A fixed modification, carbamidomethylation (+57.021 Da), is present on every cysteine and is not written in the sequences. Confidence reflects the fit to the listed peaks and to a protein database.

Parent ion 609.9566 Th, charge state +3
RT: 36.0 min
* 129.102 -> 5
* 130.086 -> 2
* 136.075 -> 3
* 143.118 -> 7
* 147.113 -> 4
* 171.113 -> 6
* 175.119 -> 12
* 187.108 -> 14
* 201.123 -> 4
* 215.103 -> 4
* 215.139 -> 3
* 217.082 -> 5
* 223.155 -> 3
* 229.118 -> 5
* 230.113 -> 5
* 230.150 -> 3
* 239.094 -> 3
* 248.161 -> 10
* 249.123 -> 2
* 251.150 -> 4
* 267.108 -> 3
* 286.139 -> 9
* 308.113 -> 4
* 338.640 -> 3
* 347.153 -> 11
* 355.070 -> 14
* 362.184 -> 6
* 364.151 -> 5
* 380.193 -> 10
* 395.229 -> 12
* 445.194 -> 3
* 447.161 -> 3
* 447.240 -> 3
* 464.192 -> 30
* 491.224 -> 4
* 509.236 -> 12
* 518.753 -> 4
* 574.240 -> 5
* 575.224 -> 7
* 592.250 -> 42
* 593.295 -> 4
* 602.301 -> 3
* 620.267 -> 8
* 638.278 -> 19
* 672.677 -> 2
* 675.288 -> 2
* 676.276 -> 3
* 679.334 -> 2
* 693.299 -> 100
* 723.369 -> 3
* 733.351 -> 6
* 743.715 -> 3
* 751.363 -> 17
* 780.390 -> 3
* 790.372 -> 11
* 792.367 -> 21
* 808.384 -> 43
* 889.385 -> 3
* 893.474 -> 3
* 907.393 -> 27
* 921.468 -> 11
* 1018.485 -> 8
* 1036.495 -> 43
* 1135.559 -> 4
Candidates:
1) ELHEELGLDVTQCER (confidence 99%)
Mods: only the fixed ones
Explained intensity: 86%
Cleavages seen: 11 of 14
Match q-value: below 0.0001
Protein: 8-oxo-dGTP diphosphatase (H16_A3261, Q0K6N6)
Order not fixed by the main ion series: E1-H3, C13-E14
Marked peaks: [(175.12, "y1"), (464.19, "y3"), (592.25, "y4"), (693.30, "y5"), (347.15, "y5++"), (792.37, "y6"), (907.39, "y7"), (380.19, "b3"), (509.24, "b4"), (638.28, "b5"), (751.36, "b6"), (808.38, "b7"), (921.47, "b8"), (1036.50, "b9"), (518.75, "b9++"), (1135.56, "b10"), (447.16, "y3-NH3"), (574.24, "y4-H2O"), (575.22, "y4-NH3"), (675.29, "y5-H2O"), (676.28, "y5-NH3"), (338.64, "y5-NH3++"), (889.39, "y7-H2O"), (445.19, "y7-H2O++"), (362.18, "b3-H2O"), (491.22, "b4-H2O"), (620.27, "b5-H2O"), (733.35, "b6-H2O"), (790.37, "b7-H2O"), (1018.49, "b9-H2O"), (215.14, "a2"), (723.37, "a6"), (780.39, "a7"), (893.47, "a8"), (143.12, "int. LG-CO"), (171.11, "int. LG"), (187.11, "int. DV-CO"), (201.12, "int. VT"), (215.10, "int. DV"), (223.16, "int. LH-CO"), (229.12, "int. LD"), (230.11, "int. TQ"), (251.15, "int. LH"), (267.11, "int. HE"), (286.14, "int. GLD")]

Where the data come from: The biological source of the sample is Cupriavidus necator H16. Conditions of this sample: strain: H16 (DSM 428); genome: GCA_000009285.2; material: whole cells; setting: chemostat steady state; medium: minimal medium, ammonium limitation (fructose carbon source); dilution rate: 0.20 per hour. Enzyme used for proteolysis: trypsin. Acquired on Q Exactive HF with HCD.